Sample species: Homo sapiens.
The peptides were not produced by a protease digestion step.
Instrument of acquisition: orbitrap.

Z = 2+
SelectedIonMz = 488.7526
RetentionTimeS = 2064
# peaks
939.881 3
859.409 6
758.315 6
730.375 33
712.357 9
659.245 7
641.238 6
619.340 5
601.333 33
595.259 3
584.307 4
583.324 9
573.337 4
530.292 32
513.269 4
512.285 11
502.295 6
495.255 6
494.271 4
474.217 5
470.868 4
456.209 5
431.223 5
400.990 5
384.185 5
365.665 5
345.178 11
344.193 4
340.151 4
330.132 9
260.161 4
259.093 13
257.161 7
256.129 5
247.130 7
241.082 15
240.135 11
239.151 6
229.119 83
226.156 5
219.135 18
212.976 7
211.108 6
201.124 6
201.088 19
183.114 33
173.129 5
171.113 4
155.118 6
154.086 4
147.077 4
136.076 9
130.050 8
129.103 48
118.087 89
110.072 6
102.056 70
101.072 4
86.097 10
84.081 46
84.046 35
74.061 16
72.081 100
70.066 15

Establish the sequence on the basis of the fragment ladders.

The precursor ion at m/z 488.7526 carries charge 2+, so its neutral mass is 975.491 Da.

Start at 1.007 (a proton) and follow the b series from the N-terminus:
b2 257.161: +256.154 = perhaps K + Q (order unknown)
b3 344.193: +87.032 = S
b4 431.223: +87.030 = S
b5 530.292: +99.069 = V
b6 601.333: +71.041 = A
b7 730.375: +129.042 = E
b8 859.409: +129.034 = E
Interval from the last b ion to the full peptide (MH+ less H2O): 99.08 = V

Sequence with mass gaps: [gap 256.154]SSVAEEV.

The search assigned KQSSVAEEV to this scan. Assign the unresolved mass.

KQ weighs 256.154, for the gap of 256.154.
The peptide's calculated mass is 975.487 Da.

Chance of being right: 99%
Ion assignments: 72.081 immonium V | 84.046 immonium E-H2O | 84.081 immonium K-NH3 | 101.072 immonium Q | 102.056 immonium E | 118.087 y1 | 171.113 internal VA | 201.088 internal AE | 229.119 y2-H2O | 239.151 b2-H2O | 240.135 b2-NH3 | 241.082 internal EE-H2O | 247.130 y2 | 257.161 b2 | 259.093 internal EE | 330.132 internal AEE | 344.193 b3 | 345.178 internal SSVA | 431.223 b4 | 502.295 a5 | 512.285 b5-H2O | 513.269 b5-NH3 | 530.292 b5 | 573.337 a6 | 583.324 b6-H2O | 584.307 b6-NH3 | 601.333 b6 | 712.357 b7-H2O | 730.375 b7 | 859.409 b8